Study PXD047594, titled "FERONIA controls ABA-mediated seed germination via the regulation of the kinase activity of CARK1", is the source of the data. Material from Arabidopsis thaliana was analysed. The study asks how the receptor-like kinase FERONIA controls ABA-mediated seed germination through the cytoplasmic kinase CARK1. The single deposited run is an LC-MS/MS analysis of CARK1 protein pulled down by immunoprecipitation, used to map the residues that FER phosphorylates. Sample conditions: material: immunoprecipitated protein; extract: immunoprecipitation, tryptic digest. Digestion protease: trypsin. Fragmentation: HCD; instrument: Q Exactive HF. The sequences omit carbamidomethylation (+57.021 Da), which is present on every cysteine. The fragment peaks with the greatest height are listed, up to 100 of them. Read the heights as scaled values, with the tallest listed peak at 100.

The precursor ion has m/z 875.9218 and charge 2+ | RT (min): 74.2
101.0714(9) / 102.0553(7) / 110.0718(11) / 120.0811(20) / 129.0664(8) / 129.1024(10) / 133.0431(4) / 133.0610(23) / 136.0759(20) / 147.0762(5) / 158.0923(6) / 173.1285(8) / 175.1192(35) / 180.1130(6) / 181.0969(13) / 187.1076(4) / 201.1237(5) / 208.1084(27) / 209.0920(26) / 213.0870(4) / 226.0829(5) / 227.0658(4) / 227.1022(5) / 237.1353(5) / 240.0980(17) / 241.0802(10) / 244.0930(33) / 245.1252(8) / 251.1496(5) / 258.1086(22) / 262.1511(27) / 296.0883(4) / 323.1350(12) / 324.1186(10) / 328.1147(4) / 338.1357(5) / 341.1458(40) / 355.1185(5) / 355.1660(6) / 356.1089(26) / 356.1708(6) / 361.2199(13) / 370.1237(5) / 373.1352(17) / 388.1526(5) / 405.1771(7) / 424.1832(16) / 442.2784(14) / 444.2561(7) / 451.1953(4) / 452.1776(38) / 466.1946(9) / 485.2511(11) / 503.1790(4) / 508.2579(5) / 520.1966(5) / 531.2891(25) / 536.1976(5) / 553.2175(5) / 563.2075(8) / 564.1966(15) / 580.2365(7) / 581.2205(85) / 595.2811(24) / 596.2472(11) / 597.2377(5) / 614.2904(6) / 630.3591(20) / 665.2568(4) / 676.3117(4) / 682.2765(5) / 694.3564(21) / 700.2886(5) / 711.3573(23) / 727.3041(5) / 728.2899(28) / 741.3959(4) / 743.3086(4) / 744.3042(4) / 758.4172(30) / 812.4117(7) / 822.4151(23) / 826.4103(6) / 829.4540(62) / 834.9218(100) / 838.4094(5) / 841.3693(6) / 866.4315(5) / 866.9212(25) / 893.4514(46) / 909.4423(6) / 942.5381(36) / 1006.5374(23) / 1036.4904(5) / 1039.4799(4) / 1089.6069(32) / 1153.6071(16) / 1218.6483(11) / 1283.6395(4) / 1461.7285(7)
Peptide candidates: no reliable match